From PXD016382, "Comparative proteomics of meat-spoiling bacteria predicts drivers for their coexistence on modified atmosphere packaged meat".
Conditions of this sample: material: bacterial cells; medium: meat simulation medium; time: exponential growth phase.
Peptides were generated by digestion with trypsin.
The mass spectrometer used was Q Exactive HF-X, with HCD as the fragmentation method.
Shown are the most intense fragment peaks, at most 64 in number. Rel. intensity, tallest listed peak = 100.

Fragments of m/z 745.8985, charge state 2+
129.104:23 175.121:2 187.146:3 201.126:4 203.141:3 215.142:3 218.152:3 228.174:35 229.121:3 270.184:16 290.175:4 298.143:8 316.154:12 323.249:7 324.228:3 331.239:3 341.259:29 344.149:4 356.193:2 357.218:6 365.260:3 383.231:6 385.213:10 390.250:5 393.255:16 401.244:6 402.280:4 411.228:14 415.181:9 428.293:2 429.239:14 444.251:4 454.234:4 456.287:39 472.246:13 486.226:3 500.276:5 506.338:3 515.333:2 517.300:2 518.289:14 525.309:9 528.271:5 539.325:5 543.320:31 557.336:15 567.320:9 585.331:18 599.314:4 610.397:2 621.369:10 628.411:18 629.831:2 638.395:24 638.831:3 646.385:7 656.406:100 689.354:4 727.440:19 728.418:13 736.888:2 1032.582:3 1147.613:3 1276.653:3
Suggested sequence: LTEDGTEELISKR (prob. 0.90)
Precursor error: +13.4 ppm
Cleavages seen: 6 of 12
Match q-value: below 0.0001
Precursor neutral mass: 1489.782 Da
Stretches of unproven order: G5-I10, S11-K12
Assignments:
y1 +R 175.12
y3 +SK 390.25
y9 1032.58
y10 +D 1147.61
y11 +E 1276.65
y11^2 638.83
y12^2 +T 689.35
b2 +LT 215.14
y11-H2O^2 629.83
a2 187.15
prec-H2O^2 736.89